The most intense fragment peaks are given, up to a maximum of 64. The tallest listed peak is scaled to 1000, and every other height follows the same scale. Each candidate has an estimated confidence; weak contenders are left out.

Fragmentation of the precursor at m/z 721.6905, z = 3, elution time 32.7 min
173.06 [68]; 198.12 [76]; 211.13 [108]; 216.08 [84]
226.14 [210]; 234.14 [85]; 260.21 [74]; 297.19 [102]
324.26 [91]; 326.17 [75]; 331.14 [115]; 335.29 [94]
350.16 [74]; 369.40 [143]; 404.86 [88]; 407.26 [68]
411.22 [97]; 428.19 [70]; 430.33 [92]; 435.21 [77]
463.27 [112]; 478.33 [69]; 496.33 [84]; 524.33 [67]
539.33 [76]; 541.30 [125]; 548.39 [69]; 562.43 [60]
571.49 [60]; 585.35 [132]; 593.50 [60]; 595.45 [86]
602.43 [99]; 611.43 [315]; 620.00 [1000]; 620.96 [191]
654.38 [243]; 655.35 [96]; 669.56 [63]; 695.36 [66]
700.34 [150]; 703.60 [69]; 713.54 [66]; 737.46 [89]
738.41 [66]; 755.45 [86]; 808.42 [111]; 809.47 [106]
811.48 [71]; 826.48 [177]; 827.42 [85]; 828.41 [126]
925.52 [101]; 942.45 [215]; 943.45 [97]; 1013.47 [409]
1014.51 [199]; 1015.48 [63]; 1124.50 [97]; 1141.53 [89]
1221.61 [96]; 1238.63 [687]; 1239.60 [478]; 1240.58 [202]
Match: TNDPLITAVPQANQDSYTSK (99%)
PTMs: none
Elemental formula: C92H147N25O35
Calculated monoisotopic mass: 2162.0491 Da
Error: +0.2 ppm
Intensity explained: 70%
Bond coverage: 16 of 19
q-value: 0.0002
Precursor neutral mass: 2162.050 Da
Residues the ladder does not order: T1-N2, S16-Y17, S19-K20
Peak assignments: 198.12 b2-H2O | 216.08 b2 | 234.14 y2 | 331.14 b3 | 335.29 y3 | 411.22 b4-NH3 | 428.19 b4 | 524.33 b5-NH3 | 541.30 b5 | 562.43 y10-H2O++ | 571.49 y10++ | 585.35 y5 | 602.43 b12-H2O++ | 611.43 b12++ | 620.00 y11++ | 654.38 b6 | 655.35 b6 13C | 669.56 y12++ | 700.34 y6 | 737.46 b7-H2O | 755.45 b7 | 808.42 b8-H2O | 811.48 y7-NH3 | 826.48 b8 | 827.42 b8 13C | 828.41 y7 | 925.52 b9 | 942.45 y8 | 943.45 y8 13C | 1013.47 y9 | 1014.51 y9 13C | 1124.50 y10-NH3 | 1141.53 y10 | 1221.61 b12 or y11-NH3 | 1238.63 y11 | 1239.60 y11 13C

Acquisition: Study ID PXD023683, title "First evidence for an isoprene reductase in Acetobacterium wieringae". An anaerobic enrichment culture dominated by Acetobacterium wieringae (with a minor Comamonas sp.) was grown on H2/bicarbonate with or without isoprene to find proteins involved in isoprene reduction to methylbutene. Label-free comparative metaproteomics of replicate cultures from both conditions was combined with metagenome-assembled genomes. Experimental condition: organism: enrichment culture (Acetobacterium wieringae and Comamonas sp.); material: cells; medium: H2/bicarbonate minimal medium; treatment: no isoprene; time: 10 days. Digestion protease: trypsin. Note that the data were acquired on Orbitrap Fusion Lumos with HCD fragmentation. Fragment m/z values are accurate only to about 0.5.